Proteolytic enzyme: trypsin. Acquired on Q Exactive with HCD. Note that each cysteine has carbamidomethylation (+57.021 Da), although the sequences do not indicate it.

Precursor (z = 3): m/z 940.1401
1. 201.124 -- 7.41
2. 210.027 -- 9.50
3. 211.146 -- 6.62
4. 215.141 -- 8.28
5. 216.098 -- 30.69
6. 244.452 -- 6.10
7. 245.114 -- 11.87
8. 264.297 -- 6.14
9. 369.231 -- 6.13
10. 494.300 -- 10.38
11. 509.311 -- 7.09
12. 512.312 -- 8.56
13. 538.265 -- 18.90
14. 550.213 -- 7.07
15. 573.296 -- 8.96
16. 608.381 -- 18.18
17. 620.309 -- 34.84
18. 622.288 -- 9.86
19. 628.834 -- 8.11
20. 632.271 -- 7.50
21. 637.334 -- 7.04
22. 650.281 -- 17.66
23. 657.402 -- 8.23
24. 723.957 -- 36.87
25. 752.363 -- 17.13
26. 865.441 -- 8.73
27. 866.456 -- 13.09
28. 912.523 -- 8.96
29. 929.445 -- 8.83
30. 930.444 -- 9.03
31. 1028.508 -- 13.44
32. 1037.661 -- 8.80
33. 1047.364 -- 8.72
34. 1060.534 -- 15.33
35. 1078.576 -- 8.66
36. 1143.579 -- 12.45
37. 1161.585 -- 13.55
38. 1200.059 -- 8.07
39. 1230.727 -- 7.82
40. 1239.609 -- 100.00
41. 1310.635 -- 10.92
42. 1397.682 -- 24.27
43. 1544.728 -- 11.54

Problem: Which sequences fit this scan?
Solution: SQETGFPSLITIFSAPNYLDVYNNK (99%)

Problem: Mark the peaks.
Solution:
* 1239.609 = y10
* 620.309 = y10 2+
* 216.098 = b2
* 1397.682 = y12
* 538.265 = y4
* 650.281 = b6
* 752.363 = y6
* 1060.534 = b10
* 1161.585 = b11
* 1028.508 = y8
* 1143.579 = b11-H2O
* 1544.728 = y13
* 1310.635 = y11
* 622.288 = a6
* 930.444 = b9-H2O 13C
* 929.445 = b9-H2O
* 865.441 = y7
* 512.312 = int(PSLIT)
* 215.141 = int(IT)
* 632.271 = b6-H2O
* 201.124 = int(SL)
* 637.334 = y5

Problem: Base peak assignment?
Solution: mz=1239.609; ion=y10; description=the last 10 residues (PNYLDVYNNK), charge 1+

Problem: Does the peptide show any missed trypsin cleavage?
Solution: None were missed.